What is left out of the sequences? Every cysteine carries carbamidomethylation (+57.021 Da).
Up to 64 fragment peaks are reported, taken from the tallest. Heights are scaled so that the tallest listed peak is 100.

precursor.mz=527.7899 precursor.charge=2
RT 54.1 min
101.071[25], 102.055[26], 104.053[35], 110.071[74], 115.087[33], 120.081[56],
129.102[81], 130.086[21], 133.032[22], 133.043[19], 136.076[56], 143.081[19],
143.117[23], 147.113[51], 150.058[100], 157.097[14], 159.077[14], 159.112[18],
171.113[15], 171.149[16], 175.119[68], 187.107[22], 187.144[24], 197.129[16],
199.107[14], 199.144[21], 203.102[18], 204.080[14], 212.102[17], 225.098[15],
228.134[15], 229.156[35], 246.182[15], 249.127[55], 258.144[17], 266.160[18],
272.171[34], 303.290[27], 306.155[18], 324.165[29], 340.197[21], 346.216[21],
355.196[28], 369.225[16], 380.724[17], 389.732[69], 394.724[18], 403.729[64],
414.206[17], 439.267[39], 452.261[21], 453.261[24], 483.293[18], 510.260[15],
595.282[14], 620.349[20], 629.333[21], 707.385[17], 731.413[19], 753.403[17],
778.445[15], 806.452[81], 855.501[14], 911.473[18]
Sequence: VSHKPSGLVM
Certainty: firm, 98%
Not ruled out: none
Error: +1.1 ppm
Share of listed intensity explained: 34%
Cleavages seen: 5 of 9
Precursor neutral mass: 1053.565 Da
Specificity: one end was not made by the enzyme
Peak assignments: 150.058 (y1 +M), 249.127 (y2 +V), 731.413 (y7), 187.107 (b2 +VS), 324.165 (b3 +H), 452.261 (b4 +K), 806.452 (b8), 403.729 (b8^2+), 453.261 (b9^2+ +V), 306.155 (b3-18), 394.724 (b8-18^2+), 159.112 (a2), 258.144 (internal SGL), 355.196 (internal PSGL), 104.053 (imm. M), 110.071 (imm. H)

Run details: The sample was obtained from Homo sapiens. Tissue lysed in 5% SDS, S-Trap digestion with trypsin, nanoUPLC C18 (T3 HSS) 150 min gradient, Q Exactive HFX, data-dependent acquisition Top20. Sample conditions: material: brain tissue; clinical group: control. enzyme=trypsin. Peptides were fragmented with HCD.